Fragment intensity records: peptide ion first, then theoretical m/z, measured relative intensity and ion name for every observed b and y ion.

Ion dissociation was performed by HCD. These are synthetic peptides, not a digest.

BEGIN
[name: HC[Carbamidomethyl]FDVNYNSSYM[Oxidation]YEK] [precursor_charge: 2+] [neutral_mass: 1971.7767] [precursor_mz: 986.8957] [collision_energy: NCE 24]
298.097;100 b2
439.219;11 y3
560.192;22 b4
659.261;33 b5
773.304;22 b6
923.382;11 y7
936.367;11 b7
1037.424;22 y8
1200.488;11 y9
1314.531;33 y10
1413.599;22 y11
1675.694;33 y13
END

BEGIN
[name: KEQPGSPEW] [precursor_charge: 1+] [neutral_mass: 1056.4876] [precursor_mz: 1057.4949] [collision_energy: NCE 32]
205.097;3 y1
258.145;4 b2
334.140;5 y2
386.203;18 b3
431.193;73 y3
483.256;2 b4
518.225;14 y4
540.278;5 b5
575.246;2 y5
627.310;41 b6
672.299;100 y6
724.362;2 b7
800.357;6 y7
853.405;8 b8
END

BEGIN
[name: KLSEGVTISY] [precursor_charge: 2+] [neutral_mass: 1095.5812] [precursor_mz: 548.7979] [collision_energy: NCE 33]
182.081;100 y1
242.186;3 b2
258.145;3 b5^2
269.113;100 y2
329.218;3 b3
358.203;4 b7^2
382.197;2 y3
458.261;11 b4
515.282;6 b5
614.351;30 b6
715.398;48 b7
828.483;36 b8
915.515;15 b9
END

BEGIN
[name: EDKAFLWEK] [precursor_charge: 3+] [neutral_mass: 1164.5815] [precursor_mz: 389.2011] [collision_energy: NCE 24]
147.113;16 y1
187.090;3 b3^2
231.621;6 y3^2
276.155;19 y2
288.163;7 y4^2
373.172;1 b3
444.209;3 b4
461.263;2 y7^2
462.235;100 y3
518.777;5 y8^2
575.319;34 y4
591.277;7 b5
704.361;1 b6
722.387;3 y5
793.424;2 y6
END

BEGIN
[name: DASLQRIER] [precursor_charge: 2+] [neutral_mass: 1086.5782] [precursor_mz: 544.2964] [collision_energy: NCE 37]
175.119;56 y1
187.071;25 b2
274.103;19 b3
287.177;1 y4^2
304.162;7 y2
351.206;3 y5^2
387.187;2 b4
407.748;4 y6^2
417.246;12 y3
451.264;7 y7^2
486.783;100 y8^2
671.347;6 b6
701.405;1 y5
784.431;2 b7
913.474;8 b8
END

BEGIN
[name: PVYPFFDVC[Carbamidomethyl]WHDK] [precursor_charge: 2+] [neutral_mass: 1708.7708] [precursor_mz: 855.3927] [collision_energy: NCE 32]
147.113;3 y1
197.128;100 b2
262.140;4 y2
360.192;33 b3
399.199;13 y3
585.278;9 y4
627.274;2 y9^2
675.800;39 y10^2
745.309;20 y5
751.381;2 b6
757.332;22 y11^2
844.377;18 y6
959.404;17 y7
1106.472;24 y8
1253.541;20 y9
1350.594;74 y10
1513.657;12 y11
END

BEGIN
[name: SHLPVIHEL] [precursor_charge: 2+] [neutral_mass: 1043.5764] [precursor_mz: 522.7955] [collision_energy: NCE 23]
225.098;81 b2
261.145;3 y2
338.182;97 b3
392.727;20 b7^2
398.203;18 y3
457.248;43 b8^2
479.279;8 y8^2
511.287;6 y4
534.303;4 b5
610.356;2 y5
647.388;9 b6
707.409;100 y6
784.446;7 b7
820.493;42 y7
END